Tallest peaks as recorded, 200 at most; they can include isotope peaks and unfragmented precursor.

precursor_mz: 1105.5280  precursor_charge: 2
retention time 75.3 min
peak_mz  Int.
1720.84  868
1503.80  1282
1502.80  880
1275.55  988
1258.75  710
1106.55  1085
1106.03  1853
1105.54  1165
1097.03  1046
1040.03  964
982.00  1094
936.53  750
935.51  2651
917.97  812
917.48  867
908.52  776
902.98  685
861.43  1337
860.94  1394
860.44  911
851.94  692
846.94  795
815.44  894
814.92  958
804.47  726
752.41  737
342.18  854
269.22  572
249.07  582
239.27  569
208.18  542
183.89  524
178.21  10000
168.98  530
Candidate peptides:
* MPLK[GG]TLHPLLEDGC[Carbamidomethyl]IEDD	probable, 90%
Molecular formula: C94H152N24O33S2
Precursor mass error: +0.9 ppm
Intensity explained: 39%
Bond coverage: 7 of 17
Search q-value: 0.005
Protein: E3 ubiquitin-protein ligase RNF213 (RNF213, Q63HN8)
Residues: 2855-2872
Organism: Homo sapiens
Measured neutral mass: 2209.041 Da
Residues whose order the peaks leave open: P2-L3, K4-H7, P8-L10, E11-D12, G13-C14, I15-E16
Annotation: 249.07 [y2]; 342.18 [b3]; 851.94 [b14-NH3++]; 860.44 [b14++]; 860.94 [b14++ iso1]; 935.51 [b7]; 1040.03 [y17++]; 1097.03 [precursor-NH3++]; 1105.54 [precursor++]; 1106.03 [precursor++ iso1]; 1258.75 [b10]; 1275.55 [y11]; 1502.80 [b12]; 1503.80 [b12 iso1]

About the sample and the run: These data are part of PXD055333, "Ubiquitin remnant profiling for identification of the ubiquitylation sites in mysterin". This one is from Homo sapiens. HEK293T lysates trypsin-digested; K-ε-GG ubiquitin remnant peptides enriched (PTMScan kit); EASY-nLC 1200 C18 120-min gradient; Orbitrap Fusion Lumos DDA, HCD 30%. Sample conditions: strain: HEK293T; material: cells; genotype: mysterin ATPase mutant (K2426A/K2775A) overexpression; extract: K-ε-GG ubiquitin remnant peptide enrichment. The proteins were cleaved with trypsin. The measurements used Orbitrap Fusion Lumos as the mass spectrometer and HCD for fragmentation.